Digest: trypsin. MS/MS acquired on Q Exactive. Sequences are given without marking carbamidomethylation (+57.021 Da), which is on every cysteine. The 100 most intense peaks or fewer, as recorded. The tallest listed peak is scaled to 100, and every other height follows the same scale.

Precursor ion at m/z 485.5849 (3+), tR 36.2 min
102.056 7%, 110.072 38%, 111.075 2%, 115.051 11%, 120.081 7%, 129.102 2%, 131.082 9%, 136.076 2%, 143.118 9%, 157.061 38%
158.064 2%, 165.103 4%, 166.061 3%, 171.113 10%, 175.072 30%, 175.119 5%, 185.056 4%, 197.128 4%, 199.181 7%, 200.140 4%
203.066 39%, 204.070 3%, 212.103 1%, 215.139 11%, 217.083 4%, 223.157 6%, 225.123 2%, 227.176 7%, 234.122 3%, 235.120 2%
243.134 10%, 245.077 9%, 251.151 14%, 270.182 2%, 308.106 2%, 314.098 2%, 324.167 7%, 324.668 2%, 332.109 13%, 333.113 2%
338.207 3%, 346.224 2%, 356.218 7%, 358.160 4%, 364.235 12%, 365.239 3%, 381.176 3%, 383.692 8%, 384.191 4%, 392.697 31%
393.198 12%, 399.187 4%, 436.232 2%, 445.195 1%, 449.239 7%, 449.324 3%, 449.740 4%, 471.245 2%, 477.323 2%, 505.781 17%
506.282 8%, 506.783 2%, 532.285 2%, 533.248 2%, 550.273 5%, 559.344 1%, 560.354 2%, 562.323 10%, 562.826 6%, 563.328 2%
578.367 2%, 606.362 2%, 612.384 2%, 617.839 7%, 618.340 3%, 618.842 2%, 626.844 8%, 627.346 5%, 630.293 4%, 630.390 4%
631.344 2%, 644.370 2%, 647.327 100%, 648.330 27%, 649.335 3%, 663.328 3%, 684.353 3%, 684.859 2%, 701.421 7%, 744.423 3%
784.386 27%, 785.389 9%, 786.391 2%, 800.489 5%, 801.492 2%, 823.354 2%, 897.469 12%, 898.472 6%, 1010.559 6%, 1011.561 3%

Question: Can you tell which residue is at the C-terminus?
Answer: Arginine, i.e. R.

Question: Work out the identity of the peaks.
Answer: 102.06 [imm E]; 110.07 [imm H]; 111.08 [imm H M+1]; 120.08 [imm F]; 175.07 [a2]; 175.12 [y1]; 185.06 [b2-H2O]; 199.18 [int. IL-CO]; 203.07 [b2]; 204.07 [b2 M+1]; 212.10 [int. PN]; 215.14 [int. EI-CO]; 217.08 [int. DE-CO]; 223.16 [int. LH-CO]; 225.12 [int. EI-H2O]; 227.18 [int. IL]; 235.12 [int. HP]; 243.13 [int. EI]; 245.08 [int. DE]; 251.15 [int. LH]; 314.10 [b3-H2O]; 324.17 [y5^2+]; 324.67 [y5^2+ M+1]; 332.11 [b3]; 333.11 [b3 M+1]; 338.21 [int. EIL-H2O]; 356.22 [int. EIL]; 358.16 [int. DEI]; 364.24 [int. LLH]; 365.24 [int. LLH M+1]; 392.70 [y6^2+]; 393.20 [y6^2+ M+1]; 436.23 [y3]; 445.20 [b4]; 449.24 [y7^2+]; 449.74 [y7^2+ M+1]; 471.25 [int. DEIL]; 477.32 [int. ILLH]; 505.78 [y8^2+]; 506.28 [y8^2+ M+1]; 506.78 [y8^2+ M+2]; 533.25 [y4-NH3]; 550.27 [y4]; 562.32 [y9^2+]; 562.83 [y9^2+ M+1]; 563.33 [y9^2+ M+2]; 617.84 [y10-H2O^2+]; 618.34 [y10-H2O^2+ M+1]; 618.84 [y10-H2O^2+ M+2]; 626.84 [y10^2+]; 627.35 [y10^2+ M+1]; 647.33 [y5]; 648.33 [y5 M+1]; 649.34 [y5 M+2]; 684.35 [y11^2+]; 684.86 [y11^2+ M+1]; 784.39 [y6]; 785.39 [y6 M+1]; 786.39 [y6 M+2]; 897.47 [y7]; 898.47 [y7 M+1]; 1010.56 [y8]; 1011.56 [y8 M+1]

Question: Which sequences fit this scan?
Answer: SDEILLHPNFNR - near certain